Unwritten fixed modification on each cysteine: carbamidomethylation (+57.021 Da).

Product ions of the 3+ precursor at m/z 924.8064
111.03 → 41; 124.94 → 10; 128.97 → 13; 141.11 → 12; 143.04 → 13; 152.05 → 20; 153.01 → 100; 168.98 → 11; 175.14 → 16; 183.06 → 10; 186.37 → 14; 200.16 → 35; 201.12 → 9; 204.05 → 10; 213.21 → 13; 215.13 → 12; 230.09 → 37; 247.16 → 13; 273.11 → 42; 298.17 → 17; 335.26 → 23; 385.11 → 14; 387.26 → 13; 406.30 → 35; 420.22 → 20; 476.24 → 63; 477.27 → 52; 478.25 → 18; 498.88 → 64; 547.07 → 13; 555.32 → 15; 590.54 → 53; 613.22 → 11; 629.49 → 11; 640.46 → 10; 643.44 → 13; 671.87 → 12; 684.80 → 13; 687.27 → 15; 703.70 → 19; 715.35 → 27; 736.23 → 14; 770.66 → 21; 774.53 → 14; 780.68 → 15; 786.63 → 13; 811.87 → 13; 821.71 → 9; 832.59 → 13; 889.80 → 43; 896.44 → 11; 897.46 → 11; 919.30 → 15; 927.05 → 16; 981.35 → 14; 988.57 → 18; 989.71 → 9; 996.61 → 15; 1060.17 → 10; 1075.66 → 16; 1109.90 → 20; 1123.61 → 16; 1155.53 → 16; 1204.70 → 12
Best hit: NLPDRTVEALFSGPAESVDALLAACR
Confidence: 0.99
PTMs: only the fixed ones; Theoretical neutral mass: 2771.3912 Da; Precursor error: +2.2 ppm; Share of listed intensity explained: 31%; Bonds covered: 13 of 25; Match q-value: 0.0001; From protein: acylphosphatase (acyP, A0A2N9APY7); Position in protein: 40-65; Order taken from the database: N1-A9, F11-S12, P14-A15, V18-D19, L22-A23
Explained peaks:
mz,ion
175.14,y1
200.16,a2
335.26,y2
406.30,y3
498.88,b9^2
555.32,b10^2
590.54,y5
687.27,y13^2
703.70,y6
715.35,y14^2
774.53,y7
832.59,y16^2
919.30,parent-H2O^3
988.57,y9
989.71,y9 isotope
996.61,b9
1075.66,y10
1204.70,y11

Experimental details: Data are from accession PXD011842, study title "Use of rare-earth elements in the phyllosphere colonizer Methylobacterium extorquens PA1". The specimen is from Methylorubrum extorquens PA1. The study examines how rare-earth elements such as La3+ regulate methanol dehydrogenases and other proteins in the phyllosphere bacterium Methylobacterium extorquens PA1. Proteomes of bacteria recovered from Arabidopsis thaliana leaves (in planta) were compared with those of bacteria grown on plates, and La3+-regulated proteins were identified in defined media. Conditions of this sample: strain: PA1; material: bacterial cells. The proteins underwent trypsin digestion. Instrument: Orbitrap Fusion, HCD. MS2 resolution: low (0.5 m/z tolerance).